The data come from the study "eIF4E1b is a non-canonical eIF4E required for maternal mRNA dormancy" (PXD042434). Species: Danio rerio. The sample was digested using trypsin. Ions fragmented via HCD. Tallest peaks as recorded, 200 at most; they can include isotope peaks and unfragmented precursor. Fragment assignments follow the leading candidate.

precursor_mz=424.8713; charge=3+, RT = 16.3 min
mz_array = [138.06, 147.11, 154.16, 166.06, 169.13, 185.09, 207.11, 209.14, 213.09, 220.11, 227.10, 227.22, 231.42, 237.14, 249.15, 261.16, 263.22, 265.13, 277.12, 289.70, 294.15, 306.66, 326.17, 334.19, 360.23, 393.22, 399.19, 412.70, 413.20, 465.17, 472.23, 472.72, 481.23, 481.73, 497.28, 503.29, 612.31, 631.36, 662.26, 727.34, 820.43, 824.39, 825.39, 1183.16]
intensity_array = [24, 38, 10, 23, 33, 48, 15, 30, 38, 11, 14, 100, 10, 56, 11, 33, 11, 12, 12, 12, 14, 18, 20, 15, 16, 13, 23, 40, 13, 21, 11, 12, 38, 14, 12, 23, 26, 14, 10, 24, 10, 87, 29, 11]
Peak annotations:
m/z 147.11: y1
m/z 261.16: y2
m/z 360.23: y3
m/z 497.28: y4
m/z 249.15: y4^2
m/z 612.31: y5
m/z 306.66: y5^2
m/z 727.34: y6
m/z 824.39: y7
m/z 412.70: y7^2
m/z 481.23: y8^2
m/z 213.09: b2
m/z 472.23: y8-H2O^2
m/z 472.72: y8-NH3^2
m/z 294.15: b3-H2O
m/z 185.09: a2
m/z 209.14: internal-VH-CO
m/z 237.14: internal-VH
m/z 334.19: internal-PVH
m/z 465.17: internal-HPN(deam)D
m/z 413.20: y7^2 iso1
m/z 481.73: y8^2 iso1
m/z 825.39: y7 iso1
Interpretation: DPVHPN(deam)DHVNK [99%]
Cleavages seen: 9 of 10 | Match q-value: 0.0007 | From protein: Fumarate hydratase, mitochondrial (fh, Q7SX99) | Organism: Danio rerio | Precursor neutral mass: 1271.592 Da | Residues the ladder does not order: D1-P2